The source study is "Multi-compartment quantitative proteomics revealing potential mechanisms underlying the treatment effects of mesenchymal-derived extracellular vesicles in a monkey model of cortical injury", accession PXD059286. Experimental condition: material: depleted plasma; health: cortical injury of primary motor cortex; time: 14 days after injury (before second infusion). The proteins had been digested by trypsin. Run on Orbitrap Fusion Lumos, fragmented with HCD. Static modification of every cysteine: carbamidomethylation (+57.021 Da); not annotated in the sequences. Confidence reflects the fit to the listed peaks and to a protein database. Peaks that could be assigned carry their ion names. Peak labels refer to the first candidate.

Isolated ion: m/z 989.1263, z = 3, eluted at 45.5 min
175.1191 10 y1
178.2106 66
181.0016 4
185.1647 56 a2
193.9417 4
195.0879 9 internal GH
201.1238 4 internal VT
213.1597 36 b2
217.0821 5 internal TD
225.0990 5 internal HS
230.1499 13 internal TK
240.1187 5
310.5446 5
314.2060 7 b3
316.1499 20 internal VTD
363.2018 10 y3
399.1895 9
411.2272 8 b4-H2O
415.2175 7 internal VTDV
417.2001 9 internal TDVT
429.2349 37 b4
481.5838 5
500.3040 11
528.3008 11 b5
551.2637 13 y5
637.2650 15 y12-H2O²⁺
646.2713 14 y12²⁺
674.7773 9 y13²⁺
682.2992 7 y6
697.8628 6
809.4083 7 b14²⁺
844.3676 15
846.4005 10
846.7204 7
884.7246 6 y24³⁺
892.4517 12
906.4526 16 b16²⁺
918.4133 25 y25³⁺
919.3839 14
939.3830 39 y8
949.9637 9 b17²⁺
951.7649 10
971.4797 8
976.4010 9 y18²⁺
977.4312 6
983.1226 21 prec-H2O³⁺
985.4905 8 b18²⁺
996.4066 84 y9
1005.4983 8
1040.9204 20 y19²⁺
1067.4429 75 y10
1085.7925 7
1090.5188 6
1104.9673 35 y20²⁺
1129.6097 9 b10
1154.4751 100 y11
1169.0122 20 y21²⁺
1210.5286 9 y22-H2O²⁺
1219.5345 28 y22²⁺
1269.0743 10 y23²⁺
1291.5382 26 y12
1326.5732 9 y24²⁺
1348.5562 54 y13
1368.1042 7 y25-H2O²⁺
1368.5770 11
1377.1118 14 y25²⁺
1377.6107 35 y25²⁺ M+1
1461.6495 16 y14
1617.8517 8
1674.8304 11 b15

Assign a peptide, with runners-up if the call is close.
LVTDVTKKEDSCQLGHSAGPCMGMTSR 0.99